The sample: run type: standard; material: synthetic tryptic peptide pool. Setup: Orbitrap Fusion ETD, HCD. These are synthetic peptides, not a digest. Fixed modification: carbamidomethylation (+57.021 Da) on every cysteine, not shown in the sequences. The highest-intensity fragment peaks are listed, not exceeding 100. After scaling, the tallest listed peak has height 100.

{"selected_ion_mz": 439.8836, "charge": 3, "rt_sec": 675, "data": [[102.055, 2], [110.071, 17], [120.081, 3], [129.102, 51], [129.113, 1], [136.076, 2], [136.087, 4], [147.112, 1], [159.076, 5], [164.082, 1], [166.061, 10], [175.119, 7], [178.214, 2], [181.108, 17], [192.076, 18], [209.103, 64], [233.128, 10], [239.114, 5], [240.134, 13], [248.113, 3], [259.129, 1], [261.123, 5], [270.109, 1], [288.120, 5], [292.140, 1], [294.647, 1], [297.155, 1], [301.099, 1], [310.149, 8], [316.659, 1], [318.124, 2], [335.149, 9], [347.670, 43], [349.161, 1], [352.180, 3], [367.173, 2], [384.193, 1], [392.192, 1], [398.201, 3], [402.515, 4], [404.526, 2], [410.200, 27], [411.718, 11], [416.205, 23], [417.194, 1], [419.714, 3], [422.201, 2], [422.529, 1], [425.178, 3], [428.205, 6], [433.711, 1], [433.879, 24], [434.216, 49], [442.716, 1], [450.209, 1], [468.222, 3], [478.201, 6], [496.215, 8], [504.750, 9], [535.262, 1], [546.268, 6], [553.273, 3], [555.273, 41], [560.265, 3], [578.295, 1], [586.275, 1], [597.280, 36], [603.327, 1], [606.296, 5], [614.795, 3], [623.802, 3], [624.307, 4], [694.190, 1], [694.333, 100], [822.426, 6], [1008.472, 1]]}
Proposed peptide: AHTGEKPYVCR
Confidence: near certain, 99%
Other contenders: none in contention
PTMs: only the fixed ones
Elemental formula: C56H88N18O17S
Theoretical neutral mass: 1316.6296 Da
Cleavages seen: 10 of 10
Observed mass: 1316.629 Da
Fragment matches: 175.119 y1, 335.149 y2, 434.216 y3, 597.280 y4, 694.333 y5, 347.670 y5++, 822.426 y6, 411.718 y6++, 504.750 y8++, 555.273 y9++, 623.802 y10++, 209.103 b2, 310.149 b3, 367.173 b4, 496.215 b5, 624.307 b6, 442.716 b8++, 318.124 y2-NH3, 416.205 y3-H2O, 417.194 y3-NH3, 546.268 y9-H2O++, 614.795 y10-H2O++, 292.140 b3-H2O, 349.161 b4-H2O, 478.201 b5-H2O, 606.296 b6-H2O, 352.180 b7-H2O++, 433.711 b8-H2O++, 181.108 a2, 468.222 a5, 433.879 p-H2O+++, 159.076 internal-TG, 233.128 internal-PY-CO, 239.114 internal-HT, 261.123 internal-PY, 270.109 internal-TGE-H2O, 288.120 internal-TGE, 425.178 internal-HTGE, 102.055 immonium E, 110.071 immonium H, 129.113 immonium R, 136.076 immonium Y